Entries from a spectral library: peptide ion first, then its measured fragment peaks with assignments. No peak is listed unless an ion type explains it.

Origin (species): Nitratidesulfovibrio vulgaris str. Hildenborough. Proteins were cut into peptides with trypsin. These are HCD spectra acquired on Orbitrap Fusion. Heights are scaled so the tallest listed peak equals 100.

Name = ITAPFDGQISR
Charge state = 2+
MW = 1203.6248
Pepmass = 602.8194
#;peak_mz;relative abundance;annotation
1;120.081;8;immonium F
2;141.103;4;int. AP-CO
3;169.099;7;int. AP
4;175.120;8;y1
5;187.145;13;a2
6;197.129;58;b2-H2O
7;201.123;3;int. IS
8;215.140;13;b2
9;217.134;17;int. PF-CO
10;245.129;5;int. PF
11;268.167;21;b3-H2O
12;360.157;10;int. PFD
13;375.233;5;y3
14;460.237;83;y8++
15;495.756;10;y9++
16;560.318;38;y5
17;675.344;40;y6
18;822.414;44;y7
19;919.467;100;y8
20;943.498;3;b9
21;990.506;39;y9
22;1091.555;20;y10
Est. probability: 99%